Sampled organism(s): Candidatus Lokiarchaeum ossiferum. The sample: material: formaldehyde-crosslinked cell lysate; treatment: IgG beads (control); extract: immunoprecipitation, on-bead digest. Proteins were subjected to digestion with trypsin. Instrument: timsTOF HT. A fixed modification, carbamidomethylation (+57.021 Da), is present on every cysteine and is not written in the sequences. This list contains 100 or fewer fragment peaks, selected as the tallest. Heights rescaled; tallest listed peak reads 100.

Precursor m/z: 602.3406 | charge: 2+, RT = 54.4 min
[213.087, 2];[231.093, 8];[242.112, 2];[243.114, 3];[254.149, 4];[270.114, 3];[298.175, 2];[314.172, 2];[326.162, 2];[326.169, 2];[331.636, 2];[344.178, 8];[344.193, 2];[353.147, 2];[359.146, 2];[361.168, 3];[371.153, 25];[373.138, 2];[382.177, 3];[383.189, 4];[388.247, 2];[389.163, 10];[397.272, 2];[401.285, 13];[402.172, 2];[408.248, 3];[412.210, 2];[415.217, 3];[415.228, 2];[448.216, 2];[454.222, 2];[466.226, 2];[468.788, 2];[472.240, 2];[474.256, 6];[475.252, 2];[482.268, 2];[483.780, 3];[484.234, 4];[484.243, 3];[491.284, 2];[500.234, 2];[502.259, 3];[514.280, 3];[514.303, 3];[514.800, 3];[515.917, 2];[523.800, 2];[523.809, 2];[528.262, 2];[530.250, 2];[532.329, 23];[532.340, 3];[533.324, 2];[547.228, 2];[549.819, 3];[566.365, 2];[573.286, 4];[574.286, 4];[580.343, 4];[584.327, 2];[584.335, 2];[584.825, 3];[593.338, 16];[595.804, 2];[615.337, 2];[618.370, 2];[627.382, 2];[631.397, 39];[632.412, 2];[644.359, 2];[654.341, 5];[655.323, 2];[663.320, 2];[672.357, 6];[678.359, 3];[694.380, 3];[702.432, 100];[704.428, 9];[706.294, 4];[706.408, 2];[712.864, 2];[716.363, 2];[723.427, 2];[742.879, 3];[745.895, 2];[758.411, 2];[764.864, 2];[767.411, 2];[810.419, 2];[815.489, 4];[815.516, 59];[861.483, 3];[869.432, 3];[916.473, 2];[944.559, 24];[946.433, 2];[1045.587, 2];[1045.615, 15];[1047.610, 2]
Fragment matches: 401.285 (y3 +ILR); 532.329 (y4 +M); 631.397 (y5 +V); 702.432 (y6 +A); 815.516 (y7 +L); 944.559 (y8 +E); 1045.615 (y9 +T); 389.163 (b4); 502.259 (b5 +L); 573.286 (b6 +A); 672.357 (b7 +V); 916.473 (b9 +MI); 514.303 (y9-H2O++); 514.800 (y9-NH3++); 549.819 (y10-H2O++); 242.112 (b3-H2O); 371.153 (b4-H2O); 484.243 (b5-H2O); 654.341 (b7-H2O); 474.256 (a5); 644.359 (a7); 593.338 (parent-H2O++); 314.172 (internal-ELA); 415.217 (internal-ATEL)
ID: SATELAVMILR (0.99)
Modifications: none; Precursor mass error: -2.2 ppm; Share of listed intensity explained: 65%; Backbone bonds with an ion: 8 of 10; Source protein: Thermosome subunit alpha (NEF87_004053, A0ABY6HW68); Location: 505-515; Protein's organism: Candidatus Lokiarchaeum